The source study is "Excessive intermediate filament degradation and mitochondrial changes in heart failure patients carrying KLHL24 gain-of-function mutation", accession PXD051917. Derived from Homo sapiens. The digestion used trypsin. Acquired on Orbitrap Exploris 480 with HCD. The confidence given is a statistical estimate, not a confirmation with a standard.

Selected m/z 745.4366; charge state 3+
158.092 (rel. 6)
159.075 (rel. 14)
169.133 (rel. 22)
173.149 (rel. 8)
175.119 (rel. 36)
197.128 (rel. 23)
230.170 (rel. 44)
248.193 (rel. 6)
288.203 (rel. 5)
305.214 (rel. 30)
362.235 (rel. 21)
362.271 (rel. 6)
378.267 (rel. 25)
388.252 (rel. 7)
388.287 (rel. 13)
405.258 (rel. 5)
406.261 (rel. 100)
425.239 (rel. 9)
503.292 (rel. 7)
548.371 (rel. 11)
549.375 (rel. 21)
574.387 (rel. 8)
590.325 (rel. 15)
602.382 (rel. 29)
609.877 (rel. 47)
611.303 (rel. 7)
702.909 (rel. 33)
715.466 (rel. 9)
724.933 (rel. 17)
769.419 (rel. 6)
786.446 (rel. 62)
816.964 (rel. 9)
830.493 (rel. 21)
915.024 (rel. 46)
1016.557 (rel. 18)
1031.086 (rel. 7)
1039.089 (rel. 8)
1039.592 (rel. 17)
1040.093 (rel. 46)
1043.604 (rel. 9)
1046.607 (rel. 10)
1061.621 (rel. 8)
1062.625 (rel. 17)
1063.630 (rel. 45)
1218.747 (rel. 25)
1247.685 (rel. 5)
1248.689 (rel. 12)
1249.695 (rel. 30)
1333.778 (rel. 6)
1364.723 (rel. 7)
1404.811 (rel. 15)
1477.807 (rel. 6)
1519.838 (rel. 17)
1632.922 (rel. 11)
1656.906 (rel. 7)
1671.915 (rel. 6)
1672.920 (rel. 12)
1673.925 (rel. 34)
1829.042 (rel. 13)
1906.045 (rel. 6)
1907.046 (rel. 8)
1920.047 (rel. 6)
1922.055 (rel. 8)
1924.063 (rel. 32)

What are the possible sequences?
(+304.21)-TPVIDADK(+304.21)PVSSQLR (prob. 0.99)

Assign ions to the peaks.
158.09: y1-NH3
169.13: internal-PV-CO
175.12: y1
197.13: internal-PV
288.20: y2
305.21: whole tag
378.27: a1
406.26: b1
425.24: internal-PVID
503.29: y4
574.39: a3
590.33: y5
602.38: b3
609.88: y8++
611.30: internal-PVIDAD
702.91: y10++
715.47: b4
724.93: b8++
769.42: y7-NH3
786.45: y7
816.96: y12++
830.49: b5
915.02: y14++
1016.56: b7
1218.75: y8
1333.78: y9
1404.81: y10
1519.84: y11
1632.92: y12
1829.04: y14

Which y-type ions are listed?
y1, y2, y4, y5, y7, y8, y9, y10, y11, y12 and y14.

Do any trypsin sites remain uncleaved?
No missed cleavages.

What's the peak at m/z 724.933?
The ion observed at m/z 724.933 is b8++. It represents the first 8 residues (TPVIDADK), charge 2+.

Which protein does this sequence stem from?
Cytoplasmic dynein 1 heavy chain 1 (DYNC1H1, Q14204), residues 122 to 136.